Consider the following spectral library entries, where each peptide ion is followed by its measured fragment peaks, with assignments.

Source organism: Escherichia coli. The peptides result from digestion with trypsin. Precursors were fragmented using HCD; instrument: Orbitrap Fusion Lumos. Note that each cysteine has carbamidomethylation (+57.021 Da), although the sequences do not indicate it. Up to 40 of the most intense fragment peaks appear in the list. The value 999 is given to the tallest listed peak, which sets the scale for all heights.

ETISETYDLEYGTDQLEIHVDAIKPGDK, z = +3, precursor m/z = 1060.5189
178.287 999
213.088 185 b2-H2O
231.098 165 b2
326.172 308 b3-H2O
395.194 117
413.204 202 b4-H2O
416.215 675 y4
431.215 109 b4
540.298 138 y10++
542.247 142 b5-H2O
544.311 195 y5
625.285 115
643.295 155 b6-H2O
661.362 115 y12++
728.433 185 y7
889.970 157 y16++
918.482 388 y17++
918.984 548 y17++ 13C
1000.014 540 y18++
1034.471 107 b9-H2O
1048.845 219
1054.513 193 parent-H2O+++
1054.849 983 parent-NH3+++
1064.535 323 y19++
1065.036 527 y19++ 13C
1079.588 253 y10
1121.078 343 y20++
1178.591 414 y21++
1179.093 736 y21++ 13C
1192.670 109 y11
1260.123 409 y22++
1260.625 908 y22++ 13C
1310.647 466 y23++
1311.148 847 y23++ 13C
1375.170 159 y24++
1375.670 316 y24++ 13C
1410.185 136
1418.685 401 y25++
1419.186 892 y25++ 13C
1475.731 127
Confidence: almost certain